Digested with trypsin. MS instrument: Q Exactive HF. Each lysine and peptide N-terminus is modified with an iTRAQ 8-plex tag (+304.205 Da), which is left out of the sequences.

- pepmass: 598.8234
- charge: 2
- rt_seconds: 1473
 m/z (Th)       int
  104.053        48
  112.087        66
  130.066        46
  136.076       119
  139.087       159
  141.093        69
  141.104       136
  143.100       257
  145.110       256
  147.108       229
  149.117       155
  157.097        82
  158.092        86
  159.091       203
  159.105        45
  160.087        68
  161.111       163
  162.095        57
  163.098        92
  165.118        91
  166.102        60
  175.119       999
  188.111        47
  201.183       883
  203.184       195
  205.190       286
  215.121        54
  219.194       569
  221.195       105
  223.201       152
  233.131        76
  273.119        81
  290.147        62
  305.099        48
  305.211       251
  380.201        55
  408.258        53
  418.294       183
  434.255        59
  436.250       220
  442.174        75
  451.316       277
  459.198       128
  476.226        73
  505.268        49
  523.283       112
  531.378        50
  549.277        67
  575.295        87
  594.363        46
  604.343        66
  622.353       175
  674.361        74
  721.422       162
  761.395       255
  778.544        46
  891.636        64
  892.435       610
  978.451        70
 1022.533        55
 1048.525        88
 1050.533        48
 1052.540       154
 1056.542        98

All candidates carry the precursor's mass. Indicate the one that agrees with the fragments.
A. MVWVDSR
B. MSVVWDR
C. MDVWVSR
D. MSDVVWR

Option B, MSVVWDR. Matched b and y ions stand at 4 for A, 11 for B, 4 for C and 6 for D.

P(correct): 0.99
Peak labels:
m/z 175.12: y1
m/z 761.40: y6
m/z 305.21: intact tag
m/z 436.25: b1
m/z 159.09: immonium W
m/z 622.35: b3
m/z 721.42: b4
m/z 459.20: y3-NH3
m/z 523.28: b2
m/z 575.30: y4
m/z 158.09: y1-NH3
m/z 273.12: y2-NH3
m/z 674.36: y5
m/z 476.23: y3
m/z 112.09: immonium R-NH3
m/z 604.34: b3-H2O
m/z 290.15: y2
m/z 1022.53: b6
m/z 408.26: a1
m/z 104.05: immonium M
m/z 594.36: a3